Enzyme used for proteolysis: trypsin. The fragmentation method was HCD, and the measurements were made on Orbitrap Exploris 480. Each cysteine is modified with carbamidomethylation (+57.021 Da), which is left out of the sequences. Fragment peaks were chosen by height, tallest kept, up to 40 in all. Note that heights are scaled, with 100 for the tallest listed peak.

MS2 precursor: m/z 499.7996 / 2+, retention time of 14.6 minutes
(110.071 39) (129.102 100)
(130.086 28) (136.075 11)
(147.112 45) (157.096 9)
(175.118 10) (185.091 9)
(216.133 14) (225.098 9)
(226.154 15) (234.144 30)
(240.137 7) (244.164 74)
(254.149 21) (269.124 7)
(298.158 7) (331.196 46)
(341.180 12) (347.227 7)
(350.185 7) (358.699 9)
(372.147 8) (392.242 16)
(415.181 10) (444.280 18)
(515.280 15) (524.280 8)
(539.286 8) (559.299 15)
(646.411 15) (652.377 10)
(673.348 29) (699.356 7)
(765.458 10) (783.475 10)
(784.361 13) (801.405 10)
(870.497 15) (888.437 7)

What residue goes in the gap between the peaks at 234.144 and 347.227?
A difference of 113.083 is observed; it matches leucine or isoleucine (L/I), residue mass 113.084.

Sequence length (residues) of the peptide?
The peptide has 9 residues.

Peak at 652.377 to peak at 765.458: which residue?
That is a gap of 113.081, so it matches leucine or isoleucine (L/I) (residue mass 113.084).

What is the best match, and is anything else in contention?
KSHSVLLSK [very strong, 99%]

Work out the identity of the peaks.
H immonium 110.071
y1-H2O 129.102
y1-NH3 130.086
y1 147.112
b2 216.133
y2 234.144
y3 347.227
y7^2+ 392.242
b5 539.286
y6 646.411
b6 652.377
b7 765.458
y7 783.475
y8 870.497
Likely interfering peptide: KKEEPSQNDISPK, 3+, precursor 500.59. Ions: y2 244.164, y3 331.196, y4 444.280, b4 515.280, y6 673.348, y7 801.405, y8 888.437